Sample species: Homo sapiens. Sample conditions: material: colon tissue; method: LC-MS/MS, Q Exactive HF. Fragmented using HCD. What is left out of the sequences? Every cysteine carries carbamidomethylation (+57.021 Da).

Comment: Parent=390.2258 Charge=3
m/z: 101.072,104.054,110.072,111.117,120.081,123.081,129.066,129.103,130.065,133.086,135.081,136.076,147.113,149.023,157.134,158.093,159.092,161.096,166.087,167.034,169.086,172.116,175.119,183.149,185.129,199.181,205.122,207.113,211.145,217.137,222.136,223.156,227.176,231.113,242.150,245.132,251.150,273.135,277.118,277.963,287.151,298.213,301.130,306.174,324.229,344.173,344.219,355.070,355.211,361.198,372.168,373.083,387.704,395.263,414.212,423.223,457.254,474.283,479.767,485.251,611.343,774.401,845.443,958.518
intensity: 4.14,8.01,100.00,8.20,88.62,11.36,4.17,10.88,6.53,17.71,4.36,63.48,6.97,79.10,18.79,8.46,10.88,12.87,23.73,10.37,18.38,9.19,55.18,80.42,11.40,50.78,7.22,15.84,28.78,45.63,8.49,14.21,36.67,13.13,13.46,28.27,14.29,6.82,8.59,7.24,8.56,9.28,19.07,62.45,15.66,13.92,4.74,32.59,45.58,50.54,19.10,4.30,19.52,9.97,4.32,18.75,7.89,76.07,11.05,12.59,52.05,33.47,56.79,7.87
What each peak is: immonium H at 110.07, immonium Y at 136.08, internal LA-CO at 157.13, y1-NH3+ at 158.09, immonium W at 159.09, y1+ at 175.12, a2+ at 183.15, internal LA at 185.13, internal LL-CO at 199.18, b2+ at 211.15, internal HI-CO at 223.16, internal LL at 227.18, internal HI at 251.15, internal YH-CO at 273.14, internal LLA at 298.21, internal YH at 301.13, y4++ at 306.17, b3+ at 324.23, y2-NH3+ at 344.17, y2+ at 361.20, internal AYH at 372.17, y5++ at 387.70, b4+ at 395.26, internal YHI at 414.21, y6++ at 423.22, y3-NH3+ at 457.25, y3+ at 474.28, y7++ at 479.77, internal LAYH at 485.25, y4+ at 611.34, y5+ at 774.40, y6+ at 845.44, y7+ at 958.52
Leading candidate: PLLAYHIWR - 0.99
Modifications: none
Molecular formula: C58H85N15O11
Calculated mass: 1167.6553 Da
Explained intensity: 64%
Organism: Homo sapiens
Precursor neutral mass: 1167.656 Da
Stretches of unproven order: P1-L2